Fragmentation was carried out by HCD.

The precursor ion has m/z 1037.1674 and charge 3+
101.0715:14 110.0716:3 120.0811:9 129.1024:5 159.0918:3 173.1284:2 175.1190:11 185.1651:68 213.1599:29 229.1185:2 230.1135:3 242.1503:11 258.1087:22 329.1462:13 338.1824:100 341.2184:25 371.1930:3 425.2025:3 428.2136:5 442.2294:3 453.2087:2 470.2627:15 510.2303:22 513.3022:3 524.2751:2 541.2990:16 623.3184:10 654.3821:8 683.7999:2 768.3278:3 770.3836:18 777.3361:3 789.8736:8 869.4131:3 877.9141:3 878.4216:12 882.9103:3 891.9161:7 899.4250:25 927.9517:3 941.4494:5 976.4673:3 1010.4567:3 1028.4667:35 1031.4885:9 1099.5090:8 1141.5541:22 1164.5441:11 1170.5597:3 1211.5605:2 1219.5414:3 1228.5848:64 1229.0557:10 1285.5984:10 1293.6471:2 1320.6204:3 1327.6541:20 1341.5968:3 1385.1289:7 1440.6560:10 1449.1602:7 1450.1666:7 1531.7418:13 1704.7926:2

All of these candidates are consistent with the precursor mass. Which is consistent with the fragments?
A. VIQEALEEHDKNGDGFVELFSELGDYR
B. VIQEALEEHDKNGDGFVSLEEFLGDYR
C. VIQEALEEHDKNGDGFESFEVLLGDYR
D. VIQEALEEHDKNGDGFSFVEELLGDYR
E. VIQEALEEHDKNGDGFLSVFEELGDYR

B
Count the b and y ions that match: 21 for A, 26 for B, 19 for C, 19 for D and 20 for E.

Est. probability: 99%
Interpreted peaks: 101.0715 immonium Q | 110.0716 immonium H | 120.0811 immonium F | 175.1190 y1+ | 185.1651 a2+ | 213.1599 b2+ | 230.1135 QE-CO internal | 242.1503 IQ internal | 258.1087 QE internal | 329.1462 QEA internal | 338.1824 y2+ | 341.2184 b3+ | 371.1930 IQE internal | 442.2294 IQEA internal | 453.2087 y3+ | 470.2627 b4+ | 510.2303 y4+ | 513.3022 a5+ | 524.2751 b5-NH3+ | 541.2990 b5+ | 623.3184 y5+ | 654.3821 b6+ | 770.3836 y6+ | 789.8736 b14++ | 882.9103 b16-H2O++ | 891.9161 b16++ | 899.4250 y7+ | 941.4494 b17++ | 1010.4567 y8-H2O+ | 1028.4667 y8+ | 1031.4885 prec-NH3+++ | 1099.5090 y19++ | 1141.5541 y9+ | 1164.5441 b10+ | 1170.5597 b21++ | 1211.5605 y10-NH3+ | 1219.5414 y21-H2O++ | 1228.5848 y10+ | 1320.6204 y23++ | 1327.6541 y11+ | 1385.1289 y24++ | 1440.6560 y25-NH3++ | 1449.1602 y25++ | 1531.7418 y13+